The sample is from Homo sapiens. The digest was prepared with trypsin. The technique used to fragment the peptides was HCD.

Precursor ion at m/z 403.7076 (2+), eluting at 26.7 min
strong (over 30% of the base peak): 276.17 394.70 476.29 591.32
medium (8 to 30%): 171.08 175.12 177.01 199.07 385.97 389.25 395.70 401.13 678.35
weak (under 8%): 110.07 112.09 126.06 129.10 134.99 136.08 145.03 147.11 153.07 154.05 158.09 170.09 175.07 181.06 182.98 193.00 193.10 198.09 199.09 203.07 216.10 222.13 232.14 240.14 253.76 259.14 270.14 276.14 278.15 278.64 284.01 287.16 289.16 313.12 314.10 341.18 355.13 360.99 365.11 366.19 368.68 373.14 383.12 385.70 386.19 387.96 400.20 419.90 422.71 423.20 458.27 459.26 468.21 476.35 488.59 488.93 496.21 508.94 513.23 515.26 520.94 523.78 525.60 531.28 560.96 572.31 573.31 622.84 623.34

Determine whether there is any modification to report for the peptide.
No, none to report.

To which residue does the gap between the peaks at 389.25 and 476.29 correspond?
The residue matching the gap of 87.04 is serine (S), residue mass 87.03.

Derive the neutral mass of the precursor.
First m/z − 1.00728, then × 2: 805.401 Da.

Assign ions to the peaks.
- 394.70: precursor-H2O++
- 276.17: y2
- 476.29: y4
- 591.32: y5
- 389.25: y3
- 175.12: y1
- 678.35: y6
- 199.07: b2-NH3
- 401.13: b4-NH3
- 175.07: int(SD-CO)
- 198.09: b2-H2O
- 314.10: b3-NH3
- 259.14: y2-NH3
- 573.31: y5-H2O
- 313.12: b3-H2O
- 203.07: int(SD)
- 287.16: y5-H2O++
- 458.27: y4-H2O
- 216.10: b2
- 513.23: b5-H2O
- 158.09: y1-NH3
- 459.26: y4-NH3
- 112.09: imm. R-NH3

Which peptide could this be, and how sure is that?
QSDSLTR (prob. 0.99)